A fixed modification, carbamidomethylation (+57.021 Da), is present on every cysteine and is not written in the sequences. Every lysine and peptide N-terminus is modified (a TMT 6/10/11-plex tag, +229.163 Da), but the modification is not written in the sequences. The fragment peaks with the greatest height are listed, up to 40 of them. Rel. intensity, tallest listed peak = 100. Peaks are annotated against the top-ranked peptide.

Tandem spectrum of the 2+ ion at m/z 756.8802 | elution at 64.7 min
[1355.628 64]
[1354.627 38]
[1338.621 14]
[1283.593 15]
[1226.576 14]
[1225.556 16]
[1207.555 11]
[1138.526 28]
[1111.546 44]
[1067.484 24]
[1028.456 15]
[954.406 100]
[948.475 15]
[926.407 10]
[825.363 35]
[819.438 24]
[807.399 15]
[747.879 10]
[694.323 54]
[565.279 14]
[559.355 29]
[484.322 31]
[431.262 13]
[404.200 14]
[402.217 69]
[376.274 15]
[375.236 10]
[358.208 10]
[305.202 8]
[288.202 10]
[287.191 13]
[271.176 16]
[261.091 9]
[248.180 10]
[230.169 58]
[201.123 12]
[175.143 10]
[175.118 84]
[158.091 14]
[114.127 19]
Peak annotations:
ion	m/z
y1 +R	175.12
y2 +L	288.20
y3 +S	375.24
y5 +IA	559.36
y7 +ME	819.44
y8 +E	948.48
y9 +Y	1111.55
y10 +D	1226.58
b1 +G	287.19
b2 +D	402.22
b3 +Y	565.28
b4 +E	694.32
b5 +M	825.36
b6 +E	954.41
b7 +I	1067.48
b8 +A	1138.53
b9 +S	1225.56
y1-NH3	158.09
y2-NH3	271.18
y3-NH3	358.21
b9-H2O	1207.56
a6	926.41
p-H2O(2+)	747.88
int SL	201.12
int EM	261.09
tag ion	230.17
Candidate: GDYEMEIASLR (firm, 99%)
Modified residues: only the fixed ones
Calculated mass: 1511.7493 Da
Error: -2.3 ppm
Intensity explained: 72%
Backbone bonds with an ion: 10 of 10

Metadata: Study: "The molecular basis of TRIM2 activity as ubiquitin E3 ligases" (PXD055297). Species listed for the study: Homo sapiens and Mus musculus. Experimental condition: method: TMT isobaric labelling, high pH reversed-phase fractionation, nanoLC-MS/MS DDA; fraction: fraction 7. Enzyme used for proteolysis: trypsin. These are HCD spectra.